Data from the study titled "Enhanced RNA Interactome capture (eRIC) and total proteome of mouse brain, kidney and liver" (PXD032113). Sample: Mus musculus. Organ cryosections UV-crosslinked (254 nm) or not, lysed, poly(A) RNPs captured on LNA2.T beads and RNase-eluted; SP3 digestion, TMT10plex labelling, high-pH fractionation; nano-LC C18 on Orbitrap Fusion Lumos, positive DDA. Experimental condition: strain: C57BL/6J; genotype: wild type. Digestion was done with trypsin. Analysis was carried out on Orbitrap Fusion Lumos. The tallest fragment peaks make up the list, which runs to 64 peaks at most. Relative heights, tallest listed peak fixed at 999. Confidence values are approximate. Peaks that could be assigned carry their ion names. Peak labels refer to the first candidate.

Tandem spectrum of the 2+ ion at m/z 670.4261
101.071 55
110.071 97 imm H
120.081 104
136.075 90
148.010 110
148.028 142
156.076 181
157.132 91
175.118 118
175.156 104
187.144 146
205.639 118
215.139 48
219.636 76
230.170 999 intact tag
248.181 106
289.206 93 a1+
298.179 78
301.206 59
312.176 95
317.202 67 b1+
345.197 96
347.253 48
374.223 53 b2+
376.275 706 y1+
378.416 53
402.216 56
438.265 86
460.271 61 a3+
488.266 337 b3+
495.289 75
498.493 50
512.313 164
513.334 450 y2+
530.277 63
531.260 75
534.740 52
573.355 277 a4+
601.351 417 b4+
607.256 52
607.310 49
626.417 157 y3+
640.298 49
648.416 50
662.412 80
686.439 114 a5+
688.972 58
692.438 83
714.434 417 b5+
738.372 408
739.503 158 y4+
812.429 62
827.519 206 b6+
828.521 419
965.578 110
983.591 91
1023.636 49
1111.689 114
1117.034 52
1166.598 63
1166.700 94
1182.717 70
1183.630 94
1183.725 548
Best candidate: [TMT6plex]-SGNILLHK[TMT6plex]
Confidence: 99%
Modified residues: a TMT 6/10/11-plex tag on the N-terminus and a TMT 6/10/11-plex tag on K8
Monoisotopic mass: 1338.8389 Da
Mass error: -0.9 ppm
Matched intensity: 47%
Bond coverage: 7 of 7
Residues the ladder does not order: none